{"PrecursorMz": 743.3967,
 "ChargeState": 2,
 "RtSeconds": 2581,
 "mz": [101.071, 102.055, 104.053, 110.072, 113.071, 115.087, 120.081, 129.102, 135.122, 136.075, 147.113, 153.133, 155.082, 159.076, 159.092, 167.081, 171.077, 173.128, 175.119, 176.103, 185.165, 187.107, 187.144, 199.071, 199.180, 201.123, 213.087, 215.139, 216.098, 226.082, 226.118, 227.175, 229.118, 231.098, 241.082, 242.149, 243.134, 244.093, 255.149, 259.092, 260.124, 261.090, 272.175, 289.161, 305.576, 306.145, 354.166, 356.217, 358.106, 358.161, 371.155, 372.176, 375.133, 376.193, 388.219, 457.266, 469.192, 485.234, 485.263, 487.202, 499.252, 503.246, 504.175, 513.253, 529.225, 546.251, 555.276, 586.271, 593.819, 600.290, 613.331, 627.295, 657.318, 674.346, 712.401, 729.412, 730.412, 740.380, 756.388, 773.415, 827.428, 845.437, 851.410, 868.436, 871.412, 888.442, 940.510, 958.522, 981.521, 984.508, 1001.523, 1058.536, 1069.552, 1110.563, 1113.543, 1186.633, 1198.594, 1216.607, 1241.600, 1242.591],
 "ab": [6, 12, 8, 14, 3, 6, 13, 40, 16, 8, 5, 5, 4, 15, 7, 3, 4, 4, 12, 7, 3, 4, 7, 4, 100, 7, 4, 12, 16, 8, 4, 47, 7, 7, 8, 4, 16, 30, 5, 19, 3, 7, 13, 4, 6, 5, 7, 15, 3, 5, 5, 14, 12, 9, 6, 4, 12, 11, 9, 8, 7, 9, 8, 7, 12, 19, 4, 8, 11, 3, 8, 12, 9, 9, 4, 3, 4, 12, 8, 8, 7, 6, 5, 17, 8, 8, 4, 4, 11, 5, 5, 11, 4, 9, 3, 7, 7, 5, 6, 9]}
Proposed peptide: IIEELDVKPDGTR(+0.98)
Certainty: 90%
Modified residues: citrullination on R13; Formula: C64H108N16O24; Calculated mass: 1484.7722 Da; Matched intensity: 37%; Bond coverage: 8 of 12; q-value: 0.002; Protein: Collagen alpha-3(VI) chain (Col6a3, E9PWQ3); Protein's organism: Mus musculus
Fragment annotation: 176.103 [y1]; 546.251 [y5]; 674.346 [y6]; 773.415 [y7]; 888.442 [y8]; 1001.523 [y9]; 227.175 [b2]; 356.217 [b3]; 485.263 [b4]; 159.076 [y1-NH3]; 260.124 [y2-NH3]; 529.225 [y5-NH3]; 657.318 [y6-NH3]; 756.388 [y7-NH3]; 871.412 [y8-NH3]; 1113.543 [y10-NH3]; 1241.600 [y11-H2O]; 1242.591 [y11-NH3]; 199.180 [a2]; 457.266 [a4]; 354.166 [int. IEE-H2O]; 358.161 [int. ELD]; 371.155 [int. PDGT]; 372.176 [int. IEE]; 487.202 [int. EELD]; 102.055 [E immonium]

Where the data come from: The specimen is from Mus musculus. Conditions of this sample: treatment: pulsed SILAC heavy lysine diet. Protease for the digest: trypsin. Fragmentation by HCD.